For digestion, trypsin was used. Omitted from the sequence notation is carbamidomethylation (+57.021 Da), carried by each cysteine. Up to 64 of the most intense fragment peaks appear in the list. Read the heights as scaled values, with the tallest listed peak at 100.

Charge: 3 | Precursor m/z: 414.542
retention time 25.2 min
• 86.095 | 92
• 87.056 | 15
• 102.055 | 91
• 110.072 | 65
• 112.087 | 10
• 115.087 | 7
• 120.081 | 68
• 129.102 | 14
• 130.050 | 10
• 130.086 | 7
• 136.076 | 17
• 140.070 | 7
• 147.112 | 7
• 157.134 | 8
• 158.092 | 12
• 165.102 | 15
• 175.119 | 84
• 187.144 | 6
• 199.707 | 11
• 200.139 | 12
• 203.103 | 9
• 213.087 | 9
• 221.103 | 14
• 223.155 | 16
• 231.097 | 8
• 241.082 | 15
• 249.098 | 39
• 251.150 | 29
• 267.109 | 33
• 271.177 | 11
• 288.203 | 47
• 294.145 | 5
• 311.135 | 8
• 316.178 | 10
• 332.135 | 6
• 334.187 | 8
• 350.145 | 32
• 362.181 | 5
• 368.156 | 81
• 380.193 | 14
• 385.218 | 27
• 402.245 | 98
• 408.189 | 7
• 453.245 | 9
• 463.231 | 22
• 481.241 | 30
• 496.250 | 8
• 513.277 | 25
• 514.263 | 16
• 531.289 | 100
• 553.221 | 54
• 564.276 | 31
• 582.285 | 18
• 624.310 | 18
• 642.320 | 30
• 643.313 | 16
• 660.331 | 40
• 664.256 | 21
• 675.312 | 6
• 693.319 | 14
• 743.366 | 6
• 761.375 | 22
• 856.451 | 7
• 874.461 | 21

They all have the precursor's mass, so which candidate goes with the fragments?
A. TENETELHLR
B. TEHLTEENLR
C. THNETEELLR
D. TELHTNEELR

Option B, TEHLTEENLR. Per candidate, the matched b and y ions number 3 for A, 11 for B, 2 for C and 7 for D.

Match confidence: almost certain
Annotation: 531.289 y4+; 402.245 y3+; 86.095 imm L/I; 102.055 imm E; 175.119 y1+; 368.156 b3+; 110.072 imm H; 288.203 y2+; 660.331 y5+; 249.098 internal EH-H2O; 267.109 internal EH; 350.145 b3-H2O+; 564.276 b5-H2O+; 642.320 y5-H2O+; 481.241 b4+; 251.150 internal HL; 385.218 y3-NH3+; 513.277 y4-H2O+; 463.231 b4-H2O+; 761.375 y6+; 874.461 y7+; 582.285 b5+; 514.263 y4-NH3+; 223.155 internal HL-CO; 87.056 imm N; 693.319 b6-H2O+; 380.193 internal EHL; 158.092 y1-NH3+; 271.177 y2-NH3+; 112.087 imm R-NH3; 203.103 a2+; 213.087 b2-H2O+; 453.245 a4+; 231.097 b2+; 856.451 y7-H2O+; 743.366 y6-H2O+; 362.181 internal EHL-H2O